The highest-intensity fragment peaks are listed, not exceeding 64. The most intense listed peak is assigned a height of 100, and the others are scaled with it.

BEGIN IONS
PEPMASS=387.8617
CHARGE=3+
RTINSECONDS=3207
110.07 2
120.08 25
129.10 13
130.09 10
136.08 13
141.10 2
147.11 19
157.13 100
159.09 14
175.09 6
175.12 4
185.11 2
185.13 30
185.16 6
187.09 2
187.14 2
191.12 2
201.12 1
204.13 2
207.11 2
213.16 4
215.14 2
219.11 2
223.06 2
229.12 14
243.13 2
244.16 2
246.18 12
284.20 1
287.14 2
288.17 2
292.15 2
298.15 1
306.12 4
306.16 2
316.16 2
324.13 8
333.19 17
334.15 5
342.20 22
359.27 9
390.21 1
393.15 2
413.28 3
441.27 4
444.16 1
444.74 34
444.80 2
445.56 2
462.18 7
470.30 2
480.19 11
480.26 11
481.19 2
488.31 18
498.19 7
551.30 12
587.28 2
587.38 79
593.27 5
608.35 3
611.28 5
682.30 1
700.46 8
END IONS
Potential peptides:
- (+57.02)-EHSSLAFWK | 0.35
- EH(+57.02)SSLAFWK | 0.35
- E(+57.02)HSSLAFWK | 0.05
- anything else | 0.25
The fragments leave the site open.
Peak annotations (best match): [(147.11, "y(1)+"), (333.19, "y(2)+"), (480.26, "y(3)+"), (551.30, "y(4)+"), (324.13, "b(2)+"), (498.19, "b(4)+"), (611.28, "b(5)+"), (129.10, "y(1)-H2O+"), (130.09, "y(1)-NH3+"), (316.16, "y(2)-NH3+"), (306.12, "b(2)-H2O+"), (393.15, "b(3)-H2O+"), (593.27, "b(5)-H2O+"), (110.07, "immonium H"), (120.08, "immonium F"), (159.09, "immonium W")]

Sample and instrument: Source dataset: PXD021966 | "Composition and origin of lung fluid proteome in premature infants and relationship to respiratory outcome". The material is from Homo sapiens. Recorded for this sample: material: blood plasma; clinical group: intubated premature infant with lung injury. Digestion of the proteins employed trypsin. Instrument: Q Exactive (fragmentation by HCD).